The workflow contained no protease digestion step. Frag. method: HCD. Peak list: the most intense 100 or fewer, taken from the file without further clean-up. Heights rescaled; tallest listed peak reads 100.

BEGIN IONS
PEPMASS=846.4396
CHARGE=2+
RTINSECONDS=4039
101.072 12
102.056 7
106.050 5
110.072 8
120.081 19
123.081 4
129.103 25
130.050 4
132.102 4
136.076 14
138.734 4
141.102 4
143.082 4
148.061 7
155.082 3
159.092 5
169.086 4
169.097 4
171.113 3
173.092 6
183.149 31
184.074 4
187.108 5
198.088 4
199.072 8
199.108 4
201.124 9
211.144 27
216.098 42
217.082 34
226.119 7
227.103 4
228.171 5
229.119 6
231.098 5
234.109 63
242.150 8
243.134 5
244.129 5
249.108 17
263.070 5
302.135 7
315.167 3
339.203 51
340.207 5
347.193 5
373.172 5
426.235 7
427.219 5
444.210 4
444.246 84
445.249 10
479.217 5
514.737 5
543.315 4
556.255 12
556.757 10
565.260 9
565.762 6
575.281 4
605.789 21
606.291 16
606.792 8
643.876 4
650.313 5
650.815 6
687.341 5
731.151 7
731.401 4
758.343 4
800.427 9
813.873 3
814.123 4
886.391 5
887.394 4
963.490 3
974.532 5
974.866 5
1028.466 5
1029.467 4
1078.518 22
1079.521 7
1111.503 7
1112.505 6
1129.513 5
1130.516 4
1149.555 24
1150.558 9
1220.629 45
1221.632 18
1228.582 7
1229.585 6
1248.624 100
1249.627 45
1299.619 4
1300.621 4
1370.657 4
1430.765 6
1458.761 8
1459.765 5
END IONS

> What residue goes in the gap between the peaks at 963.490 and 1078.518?
The gap comes to 115.028. The residue that fits is aspartate (D), residue mass 115.027.

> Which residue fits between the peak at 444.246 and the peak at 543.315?
Observed 99.069, residue mass 99.068, matched to valine (V).

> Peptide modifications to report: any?
Yes, report acetylation on the N-terminus.

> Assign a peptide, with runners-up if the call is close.
- [+42.0106]-ARTTSQLYDAVPIQS 0.99

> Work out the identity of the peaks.
| m/z | ion |
|---|---|
| 106.050 | y1 |
| 234.109 | y2 |
| 347.193 | y3 |
| 444.246 | y4 |
| 543.315 | y5 |
| 1220.629 | y11 |
| 687.341 | b6 |
| 800.427 | b7 |
| 963.490 | b8 |
| 1078.518 | b9 |
| 1149.555 | b10 |
| 575.281 | b10²⁺ |
| 1248.624 | b11 |
| 1458.761 | b13 |
| 216.098 | y2-H2O |
| 217.082 | y2-NH3 |
| 426.235 | y4-H2O |
| 427.219 | y4-NH3 |
| 1430.765 | a13 |
| 171.113 | internal AV |
| 183.149 | internal PI-CO |
| 211.144 | internal PI |
| 242.150 | internal QL |
| 339.203 | internal PIQ |
| 101.072 | immonium Q |
| 136.076 | immonium Y |
| 340.207 | internal PIQ iso1 |
| 445.249 | y4 iso1 |
| 1079.521 | b9 iso1 |
| 1150.558 | b10 iso1 |
| 1221.632 | y11 iso1 |
| 1249.627 | b11 iso1 |
| 1459.765 | b13 iso1 |